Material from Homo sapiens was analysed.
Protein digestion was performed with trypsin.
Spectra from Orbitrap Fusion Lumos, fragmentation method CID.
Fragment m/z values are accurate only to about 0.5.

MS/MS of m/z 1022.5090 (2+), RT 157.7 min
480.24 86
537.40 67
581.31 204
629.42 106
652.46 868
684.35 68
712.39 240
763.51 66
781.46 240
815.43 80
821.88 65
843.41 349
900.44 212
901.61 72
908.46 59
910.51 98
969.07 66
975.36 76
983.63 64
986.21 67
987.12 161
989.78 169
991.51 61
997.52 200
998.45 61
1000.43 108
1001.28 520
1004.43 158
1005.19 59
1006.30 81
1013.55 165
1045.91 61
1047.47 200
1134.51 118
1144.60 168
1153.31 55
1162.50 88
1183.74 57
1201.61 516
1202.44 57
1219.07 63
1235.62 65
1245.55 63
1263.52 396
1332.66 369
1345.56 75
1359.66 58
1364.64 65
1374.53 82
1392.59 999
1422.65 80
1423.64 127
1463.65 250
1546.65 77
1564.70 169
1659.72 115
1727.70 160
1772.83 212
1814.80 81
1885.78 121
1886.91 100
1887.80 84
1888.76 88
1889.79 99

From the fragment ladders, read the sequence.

Precursor neutral mass is 2043.003 Da (m/z 1022.5090, charge state 2+).

y series read C-terminus first; origin at water plus a proton (19.018):
y 652.46: +633.44 = a gap of unknown composition
y 781.46: +129.00 = E
y 910.51: +129.05 = E
y 997.52: +87.01 = S
y 1144.60: +147.08 = F
y 1201.61: +57.01 = G
y 1332.66: +131.05 = M
y 1463.65: +130.99 = M
y 1564.70: +101.05 = T
y 1727.70: +163.00 = Y
From the final y ion to the full peptide (MH+): 316.31 = S with the terminal +229.16

b ions read from the N-terminal end; the starting point is a proton (1.007):
b2 480.24: +479.23 = a gap that could be H + L/I, or S + Y, after taking off the terminal +229.16
b3 581.31: +101.07 = T
b4 712.39: +131.08 = M
b5 843.41: +131.02 = M
b6 900.44: +57.03 = G
b7 1047.47: +147.03 = F
b8 1134.51: +87.04 = S
b9 1263.52: +129.01 = E
b10 1392.59: +129.07 = E
b12 1546.65: +154.06 = a gap that could be G + P
b13 1659.72: +113.07 = L/I
b14 1772.83: +113.11 = L/I
Interval from the last b ion to the full peptide (MH+ less H2O): 253.17 = a gap that could be P + R

Sequence with mass gaps: (tmt)-SYTMMGFSEE{154.06}LL{253.17}. L stands for leucine or isoleucine, which have the same mass.

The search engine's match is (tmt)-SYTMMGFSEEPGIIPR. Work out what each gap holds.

154.06: PG, 154.074 by calculation
253.17: PR, 253.154 by calculation
The peptide's calculated mass is 2043.001 Da.

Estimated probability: 0.99
Fragment annotation:
  1392.59 b10
  652.46 y6
  1201.61 y11
  1263.52 b9
  1332.66 y12
  843.41 b5
  1463.65 y13
  712.39 b4
  781.46 y7
  900.44 b6
  1772.83 b14
  581.31 b3
  1047.47 b7
  997.52 y9
  1564.70 y14
  1144.60 y10
  1013.55 p-H2O²⁺
  1727.70 y15
  1134.51 b8
  1659.72 b13
  910.51 y8
  480.24 b2
  1374.53 b10-H2O
  815.43 a5
  1546.65 b12
  901.61 b6 iso1
  684.35 a4
  537.40 y5-H2O
  763.51 y7-H2O
  1235.62 a9
  1364.64 a10
  1245.55 b9-H2O
  998.45 y9 iso1
  1202.44 y11 iso1
  1183.74 y11-H2O